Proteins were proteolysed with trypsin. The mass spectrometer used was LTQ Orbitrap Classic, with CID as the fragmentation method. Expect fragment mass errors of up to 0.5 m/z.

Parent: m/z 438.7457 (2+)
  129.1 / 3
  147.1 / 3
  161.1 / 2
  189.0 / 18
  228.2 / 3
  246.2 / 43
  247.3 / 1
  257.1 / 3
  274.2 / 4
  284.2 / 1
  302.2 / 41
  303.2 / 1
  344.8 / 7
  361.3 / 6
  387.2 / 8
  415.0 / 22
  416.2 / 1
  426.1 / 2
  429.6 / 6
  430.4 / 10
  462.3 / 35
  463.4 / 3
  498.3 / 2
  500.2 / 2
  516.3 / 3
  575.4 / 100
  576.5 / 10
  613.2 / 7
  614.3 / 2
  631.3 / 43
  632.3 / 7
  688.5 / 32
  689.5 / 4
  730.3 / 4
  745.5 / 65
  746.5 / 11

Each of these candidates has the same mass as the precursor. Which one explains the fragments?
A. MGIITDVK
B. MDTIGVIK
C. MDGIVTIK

Option A. The b and y ions that match come to 14 for A, 5 for B and 6 for C.

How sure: 0.99
Explained peaks: 147.1 -> y1, 246.2 -> y2, 361.3 -> y3, 462.3 -> y4, 575.4 -> y5, 688.5 -> y6, 344.8 -> y6++, 745.5 -> y7, 189.0 -> b2, 302.2 -> b3, 516.3 -> b5, 631.3 -> b6, 730.3 -> b7, 129.1 -> y1-H2O, 228.2 -> y2-H2O, 284.2 -> b3-H2O, 498.3 -> b5-H2O, 613.2 -> b6-H2O, 161.1 -> a2, 274.2 -> a3, 387.2 -> a4, 463.4 -> y4 13C, 576.5 -> y5 13C, 632.3 -> b6 13C, 689.5 -> y6 13C, 746.5 -> y7 13C